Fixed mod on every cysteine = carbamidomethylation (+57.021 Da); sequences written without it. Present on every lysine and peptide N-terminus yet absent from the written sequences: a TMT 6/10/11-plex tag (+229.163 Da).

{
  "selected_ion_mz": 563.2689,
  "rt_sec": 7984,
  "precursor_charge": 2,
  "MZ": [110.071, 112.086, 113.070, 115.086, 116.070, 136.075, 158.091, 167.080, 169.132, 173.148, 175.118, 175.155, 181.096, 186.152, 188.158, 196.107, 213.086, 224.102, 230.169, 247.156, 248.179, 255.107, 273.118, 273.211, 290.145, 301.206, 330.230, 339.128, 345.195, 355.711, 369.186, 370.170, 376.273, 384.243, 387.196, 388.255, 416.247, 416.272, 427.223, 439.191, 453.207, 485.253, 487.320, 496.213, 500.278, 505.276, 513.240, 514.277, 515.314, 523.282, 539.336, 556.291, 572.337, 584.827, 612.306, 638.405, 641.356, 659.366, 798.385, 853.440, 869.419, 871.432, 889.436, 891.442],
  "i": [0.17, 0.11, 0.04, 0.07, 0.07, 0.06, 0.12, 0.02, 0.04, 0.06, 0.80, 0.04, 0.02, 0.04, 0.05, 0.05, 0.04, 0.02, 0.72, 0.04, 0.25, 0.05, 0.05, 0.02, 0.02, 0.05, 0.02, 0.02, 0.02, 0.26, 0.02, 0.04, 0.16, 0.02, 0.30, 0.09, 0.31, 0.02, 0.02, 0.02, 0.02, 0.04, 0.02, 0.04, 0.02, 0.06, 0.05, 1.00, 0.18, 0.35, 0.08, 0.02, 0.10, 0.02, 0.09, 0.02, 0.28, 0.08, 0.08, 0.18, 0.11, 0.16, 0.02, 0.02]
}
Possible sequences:
- WVGS(ph)PDR - 99%
Modified residues: phosphorylation on S4 | Formula: C44[13C]4H74N12[15N]O16P | Mass error: +1.2 ppm | Share of listed intensity explained: 61% | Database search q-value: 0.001 | Organism: Chlamydomonas reinhardtii | Precursor neutral mass: 1124.523 Da | Order taken from the database: none
Peak annotations: 514.277 is parent-H3PO4++, 175.118 is y1+, 230.169 is intact tag, 416.247 is b1+, 387.196 is y3+, 641.356 is b4-H3PO4+, 853.440 is b6-H3PO4+, 515.314 is b2+, 158.091 is y1-NH3+, 112.086 is immonium R-NH3, 572.337 is b3+, 612.306 is y6-H3PO4+, 388.255 is a1+, 273.118 is y2-NH3+, 513.240 is y5-H3PO4+, 370.170 is y3-NH3+, 213.086 is int(PD), 487.320 is a2+, 369.186 is y3-H2O+, 290.145 is y2+

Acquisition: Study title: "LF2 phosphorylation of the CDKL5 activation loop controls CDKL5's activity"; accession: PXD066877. The material is from Chlamydomonas reinhardtii. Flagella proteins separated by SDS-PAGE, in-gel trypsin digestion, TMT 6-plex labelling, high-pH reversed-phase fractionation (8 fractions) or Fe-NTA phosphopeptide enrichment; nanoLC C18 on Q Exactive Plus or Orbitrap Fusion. Experimental condition: method: TMT 6-plex, Q Exactive Plus. Proteins were digested with trypsin. The peptide ions were fragmented by HCD.